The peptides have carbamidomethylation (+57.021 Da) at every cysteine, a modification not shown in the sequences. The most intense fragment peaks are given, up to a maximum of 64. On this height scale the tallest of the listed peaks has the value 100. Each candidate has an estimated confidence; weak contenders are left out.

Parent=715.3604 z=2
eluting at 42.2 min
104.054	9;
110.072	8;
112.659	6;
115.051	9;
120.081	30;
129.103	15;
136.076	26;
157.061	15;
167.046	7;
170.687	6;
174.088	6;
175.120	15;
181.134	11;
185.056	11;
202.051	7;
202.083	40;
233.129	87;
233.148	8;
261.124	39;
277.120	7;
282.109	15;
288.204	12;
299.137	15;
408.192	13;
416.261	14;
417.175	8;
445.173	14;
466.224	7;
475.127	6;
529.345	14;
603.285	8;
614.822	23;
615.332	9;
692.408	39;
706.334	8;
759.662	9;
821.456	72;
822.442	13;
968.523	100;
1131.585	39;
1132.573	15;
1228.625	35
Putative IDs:
1. SNPYFEYLQIR (firm)
Modifications: none
Formula: C67H96N16O19
Calculated monoisotopic mass: 1428.7038 Da
Mass error: +1.7 ppm
Share of listed intensity explained: 78%
Bonds covered: 9 of 10
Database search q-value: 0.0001
Source protein: Ankyrin repeat domain-containing protein 11 (Ankrd11, E9Q4F7)
Position in protein: 2415-2425
Order not fixed by the main ion series: S1-N2
Fragment matches: 968.523 y7 | 233.129 internal PY-CO | 821.456 y6 | 202.083 b2 | 261.124 internal PY | 1131.585 y8 | 692.408 y5 | 1228.625 y9 | 120.081 imm. F | 136.076 imm. Y | 614.822 y9^2 | 175.120 y1 | 282.109 b3-NH3 | 299.137 b3 | 529.345 y4 | 416.261 y3 | 445.173 b4-NH3 | 408.192 internal PYF | 288.204 y2 | 185.056 b2-NH3 | 277.120 internal FE | 174.088 a2

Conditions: Derived from Mus musculus. Sample details: strain: B16F10; material: cells; genotype: stable expression of TurboID-MFN2; extract: streptavidin pull-down of biotinylated proteins. Protease used: trypsin. Fragmentation: HCD; instrument: Q Exactive.